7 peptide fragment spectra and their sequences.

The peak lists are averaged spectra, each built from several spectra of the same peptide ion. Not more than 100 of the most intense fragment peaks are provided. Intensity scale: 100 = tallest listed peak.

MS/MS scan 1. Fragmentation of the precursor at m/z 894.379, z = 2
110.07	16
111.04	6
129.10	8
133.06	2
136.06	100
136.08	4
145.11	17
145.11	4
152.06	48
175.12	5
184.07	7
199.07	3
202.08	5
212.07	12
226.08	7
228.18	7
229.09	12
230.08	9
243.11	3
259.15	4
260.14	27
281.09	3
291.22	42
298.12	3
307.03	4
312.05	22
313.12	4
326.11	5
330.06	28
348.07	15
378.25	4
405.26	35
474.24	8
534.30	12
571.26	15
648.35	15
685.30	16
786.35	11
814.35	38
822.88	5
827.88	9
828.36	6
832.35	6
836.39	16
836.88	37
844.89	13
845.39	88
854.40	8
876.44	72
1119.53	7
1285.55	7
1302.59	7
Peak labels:
291.22	y1 +K(itraq4)
405.26	y2 +N
534.30	y3 +E
648.35	y4 +N
876.44	y6 +PM
1119.53	y8 +NE
260.14	b1 +(itraq4)-D
1302.59	y10-H3PO4
571.26	b4-H3PO4
685.30	b5-H3PO4
814.35	b6-H3PO4
474.24	a3
845.39	precursor-H3PO4(2+)
243.11	int. QN
145.11	whole tag
Rank 1: (itraq4)-DQNS(ph)NEPMNENK(itraq4), confident, 99%
Bond coverage: 7 of 11

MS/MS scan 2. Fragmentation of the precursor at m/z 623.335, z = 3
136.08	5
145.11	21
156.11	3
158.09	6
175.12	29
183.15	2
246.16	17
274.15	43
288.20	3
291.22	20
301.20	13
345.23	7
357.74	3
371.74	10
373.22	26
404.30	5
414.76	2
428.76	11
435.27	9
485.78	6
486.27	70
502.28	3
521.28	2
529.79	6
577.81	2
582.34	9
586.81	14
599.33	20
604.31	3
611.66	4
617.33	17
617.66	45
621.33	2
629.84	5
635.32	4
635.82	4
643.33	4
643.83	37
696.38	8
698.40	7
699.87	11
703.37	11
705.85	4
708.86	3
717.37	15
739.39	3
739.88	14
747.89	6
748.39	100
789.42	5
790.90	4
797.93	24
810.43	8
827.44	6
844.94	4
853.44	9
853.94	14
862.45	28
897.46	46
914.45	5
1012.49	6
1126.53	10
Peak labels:
175.12	y1 +R
288.20	y2 +L
435.27	y3 +F
582.34	y4 +F
696.38	y5 +N
810.43	y6 +N
897.46	y7 +S
1012.49	y8 +D
1126.53	y9 +N
699.87	y10(2+) +K(itraq4)
748.39	y11(2+) +P
797.93	y12(2+) +V
274.15	b1 +(itraq4)-E
373.22	b2 +V
371.74	b4(2+) +PK(itraq4)
428.76	b5(2+) +N
486.27	b6(2+) +D
529.79	b7(2+) +S
586.81	b8(2+) +N
643.83	b9(2+) +N
717.37	b10(2+) +F
790.90	b11(2+) +F
158.09	y1-NH3
739.39	y11-H2O(2+)
739.88	y11-NH3(2+)
789.42	y12-NH3(2+)
577.81	b8-H2O(2+)
635.32	b9-NH3(2+)
708.86	b10-NH3(2+)
246.16	a1
345.23	a2
617.33	precursor-H2O(3+)
617.66	precursor-NH3(3+)
502.28	int. K(itraq4)ND
599.33	int. PK(itraq4)ND
145.11	whole tag
635.82	b9-NH3(2+)+i
Rank 1: (itraq4)-EVPK(itraq4)NDSNNFFLR, confident, 99%
Bond coverage: 12 of 12

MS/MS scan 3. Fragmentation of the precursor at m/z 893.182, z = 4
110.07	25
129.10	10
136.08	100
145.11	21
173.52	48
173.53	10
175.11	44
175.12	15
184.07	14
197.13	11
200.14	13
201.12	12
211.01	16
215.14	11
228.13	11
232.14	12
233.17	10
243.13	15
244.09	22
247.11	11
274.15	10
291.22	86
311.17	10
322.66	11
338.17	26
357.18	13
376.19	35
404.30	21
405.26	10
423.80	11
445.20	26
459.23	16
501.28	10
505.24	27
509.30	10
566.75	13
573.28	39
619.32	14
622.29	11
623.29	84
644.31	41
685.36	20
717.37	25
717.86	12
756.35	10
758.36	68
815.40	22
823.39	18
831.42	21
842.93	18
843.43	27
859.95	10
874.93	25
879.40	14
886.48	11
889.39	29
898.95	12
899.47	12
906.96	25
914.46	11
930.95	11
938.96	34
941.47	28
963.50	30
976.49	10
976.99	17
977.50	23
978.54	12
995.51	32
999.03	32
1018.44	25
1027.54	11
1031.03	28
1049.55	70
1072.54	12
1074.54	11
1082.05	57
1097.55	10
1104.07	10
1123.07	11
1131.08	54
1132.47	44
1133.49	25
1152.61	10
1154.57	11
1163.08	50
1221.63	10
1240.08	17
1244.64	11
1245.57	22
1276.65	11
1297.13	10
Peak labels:
175.12	y1 +R
232.14	y2 +G
376.19	y4 +GS
505.24	y5 +E
879.40	y8 +NM(ox)L
717.37	y13(2+)
831.42	y15(2+) +ID
874.93	y16(2+) +S
938.96	y17(2+) +Q
995.51	y18(2+) +L
1031.03	y19(2+) +A
1163.08	y21(2+) +YT
1276.65	y23(2+) +NL
274.15	b1 +(itraq4)-E
459.23	b3 +GQ
573.28	b4 +N
644.31	b5 +A
758.36	b6 +N
889.39	b7 +M
1018.44	b8 +E
1132.47	b9 +N
1245.57	b10 +L
1240.08	b21(2+)
815.40	y8-CH4SO
914.46	y9-CH4SO
1074.54	y10-NH3
685.36	y13-CH4SO(2+)
842.93	y16-CH4SO(2+)
906.96	y17-CH4SO(2+)
963.50	y18-CH4SO(2+)
999.03	y19-CH4SO(2+)
1072.54	y20-H2O(2+)
1131.08	y21-CH4SO(2+)
1154.57	y21-NH3(2+)
1244.64	y23-CH4SO(2+)
357.18	int. ENL
136.08	immonium Y
145.11	whole tag
717.86	y13(2+)+i
843.43	y16-CH4SO(2+)+i
1133.49	b9+i
Rank 1: (itraq4)-EGQNANMENLYTALQSIDRGEIVNM(ox)LEGSGR, confident, 99%
Bond coverage: 21 of 30

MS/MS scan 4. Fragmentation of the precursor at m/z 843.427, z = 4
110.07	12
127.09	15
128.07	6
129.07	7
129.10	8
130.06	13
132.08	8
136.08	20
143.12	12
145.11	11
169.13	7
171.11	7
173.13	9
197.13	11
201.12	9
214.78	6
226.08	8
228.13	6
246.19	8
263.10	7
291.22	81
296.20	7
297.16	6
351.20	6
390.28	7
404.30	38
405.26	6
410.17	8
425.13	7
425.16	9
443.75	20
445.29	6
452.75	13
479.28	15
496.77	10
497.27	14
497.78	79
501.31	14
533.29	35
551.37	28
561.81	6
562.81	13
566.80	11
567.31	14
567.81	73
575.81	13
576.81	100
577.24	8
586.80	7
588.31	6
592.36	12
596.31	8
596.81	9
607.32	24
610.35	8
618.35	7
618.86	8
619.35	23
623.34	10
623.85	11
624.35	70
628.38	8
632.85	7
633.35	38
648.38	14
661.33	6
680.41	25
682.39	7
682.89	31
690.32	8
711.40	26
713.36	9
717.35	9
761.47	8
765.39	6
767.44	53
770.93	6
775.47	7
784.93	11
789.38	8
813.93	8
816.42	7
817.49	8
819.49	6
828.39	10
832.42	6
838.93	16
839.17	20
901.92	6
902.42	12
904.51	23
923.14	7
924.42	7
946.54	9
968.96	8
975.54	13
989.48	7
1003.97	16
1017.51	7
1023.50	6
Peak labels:
291.22	y1 +K(itraq4)
404.30	y2 +L
551.37	y3 +F
680.41	y4 +E
767.44	y5 +S
904.51	y6 +H
452.75	y6(2+)
975.54	y7 +A
596.31	y9(2+) +SE
713.36	y11(2+) +SF
828.39	y13(2+) +DD
901.92	y14(2+) +F
1003.97	y16(2+) +GF
989.48	y24(3+)
405.26	b2 +(itraq4)-FI
607.32	b4 +SD
497.78	b6(2+) +K(itraq4)D
533.29	b7(2+) +A
576.81	b8(2+) +S
633.35	b9(2+) +I
682.89	b10(2+) +V
711.40	b11(2+) +G
784.93	b12(2+) +F
443.75	y6-H2O(2+)
661.33	y10-NH3(2+)
567.81	b8-H2O(2+)
624.35	b9-H2O(2+)
838.93	precursor-H2O(4+)
839.17	precursor-NH3(4+)
173.13	int. IS-CO
201.12	int. IS
263.10	int. FD
410.17	int. FFD
110.07	immonium H
145.11	whole tag
596.81	y9(2+)+i
902.42	y14(2+)+i
Rank 1: (itraq4)-FISDK(itraq4)DASIVGFFDDSFSEAHSEFLK(itraq4), confident, 99%
Bond coverage: 19 of 25

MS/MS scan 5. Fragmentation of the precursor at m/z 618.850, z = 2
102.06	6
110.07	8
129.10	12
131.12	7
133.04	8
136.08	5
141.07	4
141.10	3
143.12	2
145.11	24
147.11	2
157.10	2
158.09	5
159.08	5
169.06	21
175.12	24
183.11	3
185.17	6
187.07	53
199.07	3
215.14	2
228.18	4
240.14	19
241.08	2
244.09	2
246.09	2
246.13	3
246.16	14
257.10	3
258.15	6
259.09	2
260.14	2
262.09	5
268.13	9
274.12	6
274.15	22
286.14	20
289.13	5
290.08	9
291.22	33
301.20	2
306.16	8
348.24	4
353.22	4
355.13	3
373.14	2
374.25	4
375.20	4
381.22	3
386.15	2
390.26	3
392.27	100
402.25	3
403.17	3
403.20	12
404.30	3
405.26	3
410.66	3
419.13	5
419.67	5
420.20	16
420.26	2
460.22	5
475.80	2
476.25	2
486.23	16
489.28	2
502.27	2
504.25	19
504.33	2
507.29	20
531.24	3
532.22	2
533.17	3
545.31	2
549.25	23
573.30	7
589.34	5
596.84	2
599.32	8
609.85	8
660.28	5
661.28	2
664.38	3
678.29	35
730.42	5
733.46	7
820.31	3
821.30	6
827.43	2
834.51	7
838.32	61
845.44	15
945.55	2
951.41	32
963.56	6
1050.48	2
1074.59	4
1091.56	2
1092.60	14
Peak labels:
291.22	y1 +K(itraq4)
392.27	y2 +T
507.29	y3 +D
733.46	y5 +LI
834.51	y6 +T
963.56	y7 +E
274.15	b1 +(itraq4)-E
403.20	b2 +E
504.25	b3 +T
730.42	b5 +LI
845.44	b6 +D
374.25	y2-H2O
489.28	y3-H2O
945.55	y7-H2O
486.23	b3-H2O
599.32	b4-H2O
827.43	b6-H2O
246.16	a1
375.20	a2
476.25	a3
609.85	precursor-H2O(2+)
102.06	immonium E
145.11	whole tag
Rank 1: (itraq4)-EETLIDTK(itraq4), confident, 99%
Bond coverage: 6 of 7

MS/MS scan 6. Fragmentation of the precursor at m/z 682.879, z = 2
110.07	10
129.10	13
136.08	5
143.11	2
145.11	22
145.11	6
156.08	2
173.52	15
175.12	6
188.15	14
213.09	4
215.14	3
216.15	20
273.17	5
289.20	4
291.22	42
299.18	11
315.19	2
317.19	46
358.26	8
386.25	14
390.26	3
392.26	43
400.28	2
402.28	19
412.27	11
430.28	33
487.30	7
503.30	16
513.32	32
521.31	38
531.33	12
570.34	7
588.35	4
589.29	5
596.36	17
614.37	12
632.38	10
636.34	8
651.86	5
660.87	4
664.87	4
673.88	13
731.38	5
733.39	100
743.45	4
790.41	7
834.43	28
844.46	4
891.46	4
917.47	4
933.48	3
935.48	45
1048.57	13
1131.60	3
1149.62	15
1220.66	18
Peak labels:
291.22	y1 +K(itraq4)
392.26	y2 +T
521.31	y3 +E
636.34	y4 +D
733.39	y5 +P
834.43	y6 +T
935.48	y7 +T
1048.57	y8 +I
1149.62	y9 +T
216.15	b1 +(itraq4)-A
317.19	b2 +T
430.28	b3 +I
531.33	b4 +T
632.38	b5 +T
844.46	b7 +PD
503.30	y3-H2O
917.47	y7-H2O
1131.60	y9-H2O
299.18	b2-H2O
412.27	b3-H2O
513.32	b4-H2O
614.37	b5-H2O
188.15	a1
289.20	a2
402.28	a3
673.88	precursor-H2O(2+)
213.09	int. PD
215.14	int. TI
145.11	whole tag
Rank 1: (itraq4)-ATITTPDETK(itraq4), confident, 99%
Bond coverage: 9 of 9

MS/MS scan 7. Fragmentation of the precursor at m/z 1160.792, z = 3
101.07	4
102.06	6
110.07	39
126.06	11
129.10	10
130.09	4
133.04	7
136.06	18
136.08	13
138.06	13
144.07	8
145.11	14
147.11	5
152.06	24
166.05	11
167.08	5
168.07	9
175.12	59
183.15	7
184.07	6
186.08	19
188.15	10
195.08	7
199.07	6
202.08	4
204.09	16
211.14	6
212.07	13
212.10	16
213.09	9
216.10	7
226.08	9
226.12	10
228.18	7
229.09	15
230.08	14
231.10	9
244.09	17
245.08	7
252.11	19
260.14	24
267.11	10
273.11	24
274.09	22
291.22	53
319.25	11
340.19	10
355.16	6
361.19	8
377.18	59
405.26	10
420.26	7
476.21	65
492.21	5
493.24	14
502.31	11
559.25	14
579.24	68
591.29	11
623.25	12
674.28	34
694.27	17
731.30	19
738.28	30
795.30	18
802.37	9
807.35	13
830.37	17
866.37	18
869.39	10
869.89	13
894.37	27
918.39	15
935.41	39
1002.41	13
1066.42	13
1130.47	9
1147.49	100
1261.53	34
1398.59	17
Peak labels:
175.12	y1 +R
377.18	y3 +SD
492.21	y4 +D
579.24	y5 +S
694.27	y6 +D
807.35	y7 +L
935.41	y8 +Q
1147.49	y10 +PD
1261.53	y11 +N
1398.59	y12 +H
869.39	y15(2+) +PLE
260.14	b1 +(itraq4)-D
361.19	b2 +T
476.21	b3 +D
623.25	b4 +M(ox)
738.28	b5 +D
795.30	b6 +G
894.37	b7 +V
1066.42	b9 +GD
918.39	y8-NH3
1130.47	y10-NH3
559.25	b4-CH4SO
674.28	b5-CH4SO
731.30	b6-CH4SO
830.37	b7-CH4SO
1002.41	b9-CH4SO
866.37	a7
183.15	int. PL-CO
202.08	int. DN-CO
211.14	int. PL
212.10	int. NP
213.09	int. PD
216.10	int. DQ-CO
230.08	int. DN
244.09	int. DQ
252.11	int. HN
267.11	int. EH
340.19	int. PLE
591.29	int. PLEHN
101.07	immonium Q
102.06	immonium E
110.07	immonium H
133.04	immonium C(cam)
145.11	whole tag
869.89	y15(2+)+i
Rank 1: (itraq4)-DTDM(ox)DGVGDQC(cam)DNC(cam)PLEHNPDQLDSDSDR, confident, 99%
Bond coverage: 19 of 28

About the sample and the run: Species of origin: Plasmodium falciparum. Fragment ions were generated by HCD.